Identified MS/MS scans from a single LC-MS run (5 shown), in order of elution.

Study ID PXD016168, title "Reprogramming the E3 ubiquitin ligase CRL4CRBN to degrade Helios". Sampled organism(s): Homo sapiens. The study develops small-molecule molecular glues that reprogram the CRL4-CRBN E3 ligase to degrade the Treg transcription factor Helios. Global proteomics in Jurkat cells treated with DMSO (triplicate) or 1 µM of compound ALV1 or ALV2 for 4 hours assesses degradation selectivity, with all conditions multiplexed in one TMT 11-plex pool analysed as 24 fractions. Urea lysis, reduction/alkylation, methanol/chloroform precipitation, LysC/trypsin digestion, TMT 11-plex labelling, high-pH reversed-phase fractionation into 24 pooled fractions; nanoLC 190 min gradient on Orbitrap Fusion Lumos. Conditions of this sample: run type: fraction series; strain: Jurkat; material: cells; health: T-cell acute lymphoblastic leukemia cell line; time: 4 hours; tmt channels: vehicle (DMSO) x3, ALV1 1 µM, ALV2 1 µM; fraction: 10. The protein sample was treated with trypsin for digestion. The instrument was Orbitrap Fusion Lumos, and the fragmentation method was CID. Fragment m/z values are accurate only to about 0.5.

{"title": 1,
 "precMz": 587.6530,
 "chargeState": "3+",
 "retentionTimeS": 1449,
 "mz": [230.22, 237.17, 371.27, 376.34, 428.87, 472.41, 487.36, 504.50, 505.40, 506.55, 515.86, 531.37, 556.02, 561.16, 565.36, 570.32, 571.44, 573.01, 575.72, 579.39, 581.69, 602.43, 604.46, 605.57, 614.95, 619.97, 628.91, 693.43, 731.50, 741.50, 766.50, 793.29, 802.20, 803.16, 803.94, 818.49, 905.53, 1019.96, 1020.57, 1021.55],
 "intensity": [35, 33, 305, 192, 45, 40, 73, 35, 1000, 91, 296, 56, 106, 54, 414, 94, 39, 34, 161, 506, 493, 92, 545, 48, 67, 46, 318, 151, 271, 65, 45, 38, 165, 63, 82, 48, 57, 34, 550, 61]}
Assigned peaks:
  376.34 y1+ +K[TMT6plex]
  505.40 y2+ +E
  604.46 y3+ +V
  741.50 y4+ +H
  371.27 y4++
  428.87 y5++ +D
  472.41 y6++ +S
  515.86 y7++ +S
  531.37 b3+ +[TMT6plex]-STL
  602.43 b4+ +A
  731.50 b5+ +E
  818.49 b6+ +S
  905.53 b7+ +S
  1020.57 b8+ +D
  579.39 b9++ +H
  628.91 b10++ +V
  693.43 b11++ +E
  487.36 y2-H2O+
  570.32 b9-H2O++
  619.97 b10-H2O++
  581.69 prec-H2O+++
  506.55 y2+ iso1
  605.57 y3+ iso1
  1021.55 b8+ iso1
Peptide matches: {"[TMT6plex]-STLAESSDHVEK[TMT6plex]": "firm"}

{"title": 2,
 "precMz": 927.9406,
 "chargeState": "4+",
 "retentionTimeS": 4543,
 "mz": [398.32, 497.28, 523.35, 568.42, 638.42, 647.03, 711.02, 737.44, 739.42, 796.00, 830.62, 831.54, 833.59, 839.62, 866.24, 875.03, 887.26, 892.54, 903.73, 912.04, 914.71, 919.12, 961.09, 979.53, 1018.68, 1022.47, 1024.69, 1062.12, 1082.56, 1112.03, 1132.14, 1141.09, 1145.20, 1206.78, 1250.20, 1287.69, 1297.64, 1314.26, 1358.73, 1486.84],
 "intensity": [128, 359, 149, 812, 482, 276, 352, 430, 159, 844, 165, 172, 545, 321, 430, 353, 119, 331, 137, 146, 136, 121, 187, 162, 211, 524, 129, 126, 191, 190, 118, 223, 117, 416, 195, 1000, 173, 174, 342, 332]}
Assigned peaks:
  523.35 y2+ +M[Oxidation]K[TMT6plex]
  638.42 y3+ +D
  737.44 y4+ +V
  1082.56 y7+ +DTE
  1297.64 y9+ +SQ
  1145.20 y20++
  568.42 b3+ +[TMT6plex]-QLP
  647.03 b11++
  711.02 b12++ +Q
  739.42 b13++ +G
  796.00 b14++ +L
  839.62 b15++ +S
  875.03 b16++ +A
  903.73 b17++ +G
  961.09 b18++ +D
  1018.68 b19++ +D
  1062.12 b20++ +S
  1141.09 b22++ +GT
  1206.78 b23++ +M
  1314.26 b25++ +SQ
  1486.84 b28++ +DTE
  831.54 b6-H2O+
  830.62 b15-H2O++
  1132.14 b22-H2O++
Peptide matches: {"[TMT6plex]-QLPGSHSEAGVQGLSAGDDSGTMSQDTEVDM[Oxidation]K[TMT6plex]": "firm"}

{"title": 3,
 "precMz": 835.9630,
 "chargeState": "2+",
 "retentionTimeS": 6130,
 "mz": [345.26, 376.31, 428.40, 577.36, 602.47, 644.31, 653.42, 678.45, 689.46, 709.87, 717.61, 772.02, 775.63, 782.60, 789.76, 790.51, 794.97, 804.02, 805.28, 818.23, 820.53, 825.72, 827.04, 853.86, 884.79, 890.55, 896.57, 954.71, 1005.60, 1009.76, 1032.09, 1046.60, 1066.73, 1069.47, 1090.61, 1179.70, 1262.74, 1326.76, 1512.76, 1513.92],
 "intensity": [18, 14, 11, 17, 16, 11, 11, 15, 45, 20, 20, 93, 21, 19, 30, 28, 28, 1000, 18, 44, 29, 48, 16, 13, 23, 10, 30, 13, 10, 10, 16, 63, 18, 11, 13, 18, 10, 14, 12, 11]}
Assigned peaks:
  376.31 y1+ +K[TMT6plex]
  678.45 y5+
  825.72 y6+ +F
  896.57 y7+ +A
  775.63 b5+
Peptide matches: {"[TMT6plex]-DM[Oxidation]IGIAFTGSGK[TMT6plex]": "good"}

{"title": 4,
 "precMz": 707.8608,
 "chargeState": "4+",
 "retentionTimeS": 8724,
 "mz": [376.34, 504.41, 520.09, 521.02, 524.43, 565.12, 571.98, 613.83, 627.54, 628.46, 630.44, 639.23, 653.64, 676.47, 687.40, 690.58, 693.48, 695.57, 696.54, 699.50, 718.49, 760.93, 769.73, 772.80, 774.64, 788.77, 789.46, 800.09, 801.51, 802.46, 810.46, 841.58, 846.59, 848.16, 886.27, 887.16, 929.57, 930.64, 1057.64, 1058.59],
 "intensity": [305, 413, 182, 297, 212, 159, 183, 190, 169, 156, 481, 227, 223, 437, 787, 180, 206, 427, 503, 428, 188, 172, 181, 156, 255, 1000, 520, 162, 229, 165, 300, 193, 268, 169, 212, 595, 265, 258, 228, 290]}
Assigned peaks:
  524.43 y4+
  687.40 y5+ +Y
  801.51 y6+ +N
  929.57 y8+ +GA
  1057.64 y9+ +Q
  627.54 y11++ +PV
  699.50 y18+++
  565.12 b8++
  695.57 b10++ +FN
  788.77 b11++ +W
Peptide matches: {"[TMT6plex]-NDQFGLSHFNWPVQGANYHVLR": "good"}

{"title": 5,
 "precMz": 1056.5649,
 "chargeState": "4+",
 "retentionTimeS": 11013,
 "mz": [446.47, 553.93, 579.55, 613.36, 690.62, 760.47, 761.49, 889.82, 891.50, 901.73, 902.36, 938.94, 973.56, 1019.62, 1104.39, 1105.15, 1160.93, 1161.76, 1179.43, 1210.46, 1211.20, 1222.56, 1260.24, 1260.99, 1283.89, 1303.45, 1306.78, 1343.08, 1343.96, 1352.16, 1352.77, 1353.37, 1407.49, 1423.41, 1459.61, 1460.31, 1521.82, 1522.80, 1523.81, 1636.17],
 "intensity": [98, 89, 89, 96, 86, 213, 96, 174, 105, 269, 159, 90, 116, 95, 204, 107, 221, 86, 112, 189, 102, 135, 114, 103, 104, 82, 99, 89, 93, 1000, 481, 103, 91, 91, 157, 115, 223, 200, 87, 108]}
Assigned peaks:
  690.62 y10++
  889.82 y13++ +HNF
  1104.39 y18++
  1160.93 y19++ +L
  1210.46 y20++ +V
  1303.45 y22++ +SV
  1352.16 y23++ +P
  901.73 y23+++
  1459.61 y25++ +SQ
  973.56 y25+++
  613.36 b4+
  760.47 b5+ +F
  891.50 b6+ +M
  446.47 b6++
  1019.62 b7+ +Q
  553.93 b8++ +S
  1306.78 b10+ +SL
  1521.82 b12+ or b27++
  761.49 b5+ iso1
Peptide matches: {"[TMT6plex]-SQPAFMQSSLSQPSVVLSGTAIHNFPTVQHQELAK[TMT6plex]": "good"}